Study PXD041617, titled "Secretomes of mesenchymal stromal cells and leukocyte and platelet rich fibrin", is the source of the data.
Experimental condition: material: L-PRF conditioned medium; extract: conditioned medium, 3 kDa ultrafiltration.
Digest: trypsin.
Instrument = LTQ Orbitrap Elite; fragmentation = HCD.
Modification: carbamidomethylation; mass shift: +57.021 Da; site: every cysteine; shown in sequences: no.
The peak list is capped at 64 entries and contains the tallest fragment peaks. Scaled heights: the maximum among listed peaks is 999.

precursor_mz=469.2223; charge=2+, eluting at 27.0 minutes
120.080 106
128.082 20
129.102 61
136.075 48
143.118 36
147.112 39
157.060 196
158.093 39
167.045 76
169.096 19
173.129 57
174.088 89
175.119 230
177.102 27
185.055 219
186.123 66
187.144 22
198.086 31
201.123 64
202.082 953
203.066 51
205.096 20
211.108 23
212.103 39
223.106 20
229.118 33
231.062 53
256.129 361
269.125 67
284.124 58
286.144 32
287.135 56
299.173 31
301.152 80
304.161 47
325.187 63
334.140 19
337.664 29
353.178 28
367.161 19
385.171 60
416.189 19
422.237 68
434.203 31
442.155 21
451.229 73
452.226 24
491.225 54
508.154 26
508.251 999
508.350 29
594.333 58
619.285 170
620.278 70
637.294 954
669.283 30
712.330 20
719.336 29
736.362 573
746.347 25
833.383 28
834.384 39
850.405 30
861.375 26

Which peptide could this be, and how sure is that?
SNVEGFER
Match confidence: very high, 99%

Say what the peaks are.
- 508.251: y4
- 637.294: y5
- 202.082: b2
- 736.362: y6
- 175.119: y1
- 185.055: b2-NH3
- 619.285: y5-H2O
- 120.080: immonium F
- 174.088: a2
- 301.152: b3
- 451.229: y3
- 201.123: internal-VE-CO
- 284.124: b3-NH3
- 287.135: y2-NH3
- 491.225: y4-NH3
- 304.161: y2
- 158.093: y1-NH3
- 229.118: internal-VE
- 434.203: y3-NH3
- 850.405: y7
- 719.336: y6-NH3
- 833.383: y7-NH3
- 177.102: internal-GF-CO
- 211.108: internal-VE-H2O
- 205.096: internal-GF
- 334.140: internal-EGF

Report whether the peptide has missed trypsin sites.
There are none.

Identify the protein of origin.
Integrin alpha-IIb (ITGA2B, P08514), residues 695 to 702.

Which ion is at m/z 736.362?
The ion y6 gives the peak at m/z 736.362; it corresponds to the last 6 residues (VEGFER), charge 1+.